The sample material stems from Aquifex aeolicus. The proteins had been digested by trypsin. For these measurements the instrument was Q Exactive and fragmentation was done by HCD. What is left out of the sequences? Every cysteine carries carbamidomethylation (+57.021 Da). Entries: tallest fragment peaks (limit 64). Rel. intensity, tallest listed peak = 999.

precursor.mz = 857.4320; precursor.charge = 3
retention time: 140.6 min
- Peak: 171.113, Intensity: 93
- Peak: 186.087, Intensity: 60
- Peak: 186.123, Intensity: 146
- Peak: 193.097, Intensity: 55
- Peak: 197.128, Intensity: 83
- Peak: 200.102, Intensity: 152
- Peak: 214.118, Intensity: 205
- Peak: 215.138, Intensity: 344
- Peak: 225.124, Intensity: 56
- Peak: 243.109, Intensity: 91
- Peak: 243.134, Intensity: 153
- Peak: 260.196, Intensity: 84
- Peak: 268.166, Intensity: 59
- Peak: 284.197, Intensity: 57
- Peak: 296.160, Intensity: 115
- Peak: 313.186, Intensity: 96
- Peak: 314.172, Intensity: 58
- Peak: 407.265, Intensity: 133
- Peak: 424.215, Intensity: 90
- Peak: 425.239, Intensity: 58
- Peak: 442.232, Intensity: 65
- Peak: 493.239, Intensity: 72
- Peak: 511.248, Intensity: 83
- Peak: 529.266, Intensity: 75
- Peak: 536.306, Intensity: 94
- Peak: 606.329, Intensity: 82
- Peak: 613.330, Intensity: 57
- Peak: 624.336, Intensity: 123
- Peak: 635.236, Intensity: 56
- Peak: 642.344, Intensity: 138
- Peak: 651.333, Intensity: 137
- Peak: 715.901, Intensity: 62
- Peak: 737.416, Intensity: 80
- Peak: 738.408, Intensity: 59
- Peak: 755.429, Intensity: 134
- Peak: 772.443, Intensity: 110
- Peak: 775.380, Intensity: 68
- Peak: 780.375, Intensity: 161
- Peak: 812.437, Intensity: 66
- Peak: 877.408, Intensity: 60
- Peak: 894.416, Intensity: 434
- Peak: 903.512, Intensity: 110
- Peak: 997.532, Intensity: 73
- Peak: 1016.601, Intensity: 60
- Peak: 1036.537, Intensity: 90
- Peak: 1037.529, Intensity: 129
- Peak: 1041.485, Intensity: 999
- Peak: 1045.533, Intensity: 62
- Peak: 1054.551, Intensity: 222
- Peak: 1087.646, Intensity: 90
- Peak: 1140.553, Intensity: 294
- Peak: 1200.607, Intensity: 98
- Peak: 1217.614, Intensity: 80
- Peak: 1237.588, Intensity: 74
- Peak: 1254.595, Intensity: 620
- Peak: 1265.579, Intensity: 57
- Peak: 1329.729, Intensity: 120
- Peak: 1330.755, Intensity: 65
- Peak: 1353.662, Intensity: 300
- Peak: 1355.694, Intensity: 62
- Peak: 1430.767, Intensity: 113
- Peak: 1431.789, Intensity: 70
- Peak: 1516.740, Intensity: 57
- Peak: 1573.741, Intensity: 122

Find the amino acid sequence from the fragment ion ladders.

Given a precursor m/z of 857.4320 and a charge of 3+, the neutral mass equals 2569.274 Da.

The y series goes from the C-terminus, and its starting value is water plus a proton (19.018):
y2 260.196: +241.178 = maybe K + L/I; order not shown
y3 407.265: +147.069 = F
y4 536.306: +129.041 = E
y5 651.333: +115.027 = D
y6 780.375: +129.042 = E
y7 894.416: +114.041 = N
y8 1041.485: +147.069 = F
y9 1140.553: +99.068 = V
y10 1254.595: +114.042 = N
y11 1353.662: +99.067 = V
y12 1516.740: +163.078 = Y
From the final y ion to the whole peptide (MH+): 1053.54 = a gap that this step does not resolve

b ladder, starting at 1.007 for a proton, read from the N-terminus:
b2 243.134: +242.127 = maybe E + L/I, or K + N; order not shown
b3 314.172: +71.038 = A
b4 442.232: +128.060 = Q
b5 529.266: +87.034 = S
b6 642.344: +113.078 = L/I
b7 755.429: +113.085 = L/I
b9 997.532: +242.103 = maybe N + Q; order not shown
b10 1054.551: +57.019 = G
b11 1217.614: +163.063 = Y

That gives [242.127]AQSLL[242.103]GYVNVFNEDEF[241.178]; these steps do not settle the rest. Each L may be isoleucine.

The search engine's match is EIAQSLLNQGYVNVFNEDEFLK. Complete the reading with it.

- EI: calculated 242.127, observed 242.127
- NQ: calculated 242.102, observed 242.103
- LK: calculated 241.179, observed 241.178
Total: 2569.270 Da calculated, 2569.274 Da from the precursor.

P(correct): 0.99
Annotation:
186.087: int(QG)
186.123: int(VN-CO)
200.102: int(AQ)
214.118: int(VN)
215.138: a2
225.124: b2-H2O
243.109: int(NQ)
243.134: b2
260.196: y2
296.160: b3-H2O
313.186: int(IAQ)
314.172: b3
407.265: y3
424.215: b4-H2O
442.232: b4
511.248: b5-H2O
529.266: b5
536.306: y4
624.336: b6-H2O
642.344: b6
651.333: y5
737.416: b7-H2O
738.408: b7-NH3
755.429: b7
780.375: y6
894.416: y7
997.532: b9
1036.537: b10-H2O
1037.529: b10-NH3
1041.485: y8
1054.551: b10
1140.553: y9
1217.614: b11
1254.595: y10
1353.662: y11
1516.740: y12
1573.741: y13